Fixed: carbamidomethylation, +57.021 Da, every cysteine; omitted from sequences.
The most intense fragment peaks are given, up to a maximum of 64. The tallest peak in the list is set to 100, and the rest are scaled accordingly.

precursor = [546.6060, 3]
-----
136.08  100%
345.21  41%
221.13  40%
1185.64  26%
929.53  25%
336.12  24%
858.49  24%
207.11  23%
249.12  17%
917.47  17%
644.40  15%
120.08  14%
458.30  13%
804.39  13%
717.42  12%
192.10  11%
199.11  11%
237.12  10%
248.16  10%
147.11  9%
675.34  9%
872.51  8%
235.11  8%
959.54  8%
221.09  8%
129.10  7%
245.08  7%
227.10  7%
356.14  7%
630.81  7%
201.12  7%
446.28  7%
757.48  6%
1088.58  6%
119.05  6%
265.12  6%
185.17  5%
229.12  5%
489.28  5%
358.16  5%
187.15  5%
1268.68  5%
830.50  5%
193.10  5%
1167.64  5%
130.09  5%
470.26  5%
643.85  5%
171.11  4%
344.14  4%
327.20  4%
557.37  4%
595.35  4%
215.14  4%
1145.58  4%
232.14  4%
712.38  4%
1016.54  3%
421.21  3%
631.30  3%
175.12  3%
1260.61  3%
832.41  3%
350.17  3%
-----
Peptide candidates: {"YTIDEVIEADKEGR": 0.99}
Theoretical neutral mass: 1636.7944 Da | Precursor error: +1.1 ppm | Explained intensity: 28% | Backbone bonds with an ion: 10 of 13 | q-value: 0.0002 | Precursor neutral mass: 1636.796 Da
Peak assignments: 136.08 -> imm(Y), 917.47 -> y8, 804.39 -> y7, 237.12 -> a2, 675.34 -> y6, 630.81 -> y11²⁺, 265.12 -> b2, 489.28 -> y4, 358.16 -> int(IDE), 344.14 -> int(DEV), 1145.58 -> y10, 232.14 -> y2, 1016.54 -> y9, 175.12 -> y1, 1260.61 -> y11

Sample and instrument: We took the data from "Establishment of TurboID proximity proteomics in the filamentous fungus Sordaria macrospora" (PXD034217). Origin (species): Sordaria macrospora. The sample: material: mycelium; medium: Sordaria Westergaard's medium with 50 nM biotin and 40 mg/L arginine; time: 4 days growth; treatment: biotin boost 10 µM, 30 min; extract: biotin affinity purification (Strep-Tactin). Proteins were digested with trypsin. Instrument: Q Exactive HF. Note that fragments of known charge are reported as if singly charged.